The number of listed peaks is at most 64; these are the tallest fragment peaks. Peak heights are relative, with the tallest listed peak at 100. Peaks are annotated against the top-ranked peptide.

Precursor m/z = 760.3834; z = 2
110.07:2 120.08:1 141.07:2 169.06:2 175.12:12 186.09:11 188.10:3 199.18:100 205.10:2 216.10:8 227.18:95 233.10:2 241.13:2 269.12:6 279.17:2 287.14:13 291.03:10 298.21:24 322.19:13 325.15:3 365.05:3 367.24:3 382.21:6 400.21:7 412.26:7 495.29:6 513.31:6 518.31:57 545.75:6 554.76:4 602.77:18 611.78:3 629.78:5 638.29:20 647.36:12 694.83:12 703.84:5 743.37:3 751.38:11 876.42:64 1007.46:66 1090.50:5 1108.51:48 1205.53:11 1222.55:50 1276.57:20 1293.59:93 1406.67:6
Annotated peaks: y1 +R = 175.12, y2 +F = 322.19, y4 +PV = 518.31, y7 +DNE = 876.42, y8 +M = 1007.46, y9 +T = 1108.51, y9²⁺ = 554.76, y10 +N = 1222.55, y10²⁺ = 611.78, y11 +A = 1293.59, y12 +L = 1406.67, y12²⁺ = 703.84, b2 +IL = 227.18, b3 +A = 298.21, b4 +N = 412.26, b5 +T = 513.31, y9-H2O = 1090.50, y9-H2O²⁺ = 545.75, y10-NH3 = 1205.53, y10-H2O²⁺ = 602.77, y11-NH3 = 1276.57, y11-H2O²⁺ = 638.29, y12-H2O²⁺ = 694.83, b5-H2O = 495.29, a2 = 199.18, precursor-H2O²⁺ = 751.38, internal AN = 186.09, internal NT-CO = 188.10, internal TM-CO = 205.10, internal NT = 216.10, internal TM = 233.10, internal ANT-H2O = 269.12, internal ANT = 287.14, Imm-F = 120.08
Possible peptides:
- ILANTMDNEPVFR (0.99)
Chemical formula: C66H106N18O21S; Monoisotopic mass: 1518.7501 Da; Error: +1.4 ppm; Bonds covered: 9 of 12; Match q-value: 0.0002; Protein: GLOBIN domain-containing protein (HPBE_LOCUS23787, A0A183GM68); Precursor neutral mass: 1518.752 Da; Specificity: one end was not made by the enzyme; Residues the ladder does not order: D7-E9, P10-V11

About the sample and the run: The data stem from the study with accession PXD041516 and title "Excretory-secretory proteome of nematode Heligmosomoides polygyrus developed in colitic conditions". Source species: Heligmosomoides polygyrus bakeri. The peptides come from proteins digested with trypsin. Instrument of acquisition: LTQ Orbitrap Elite.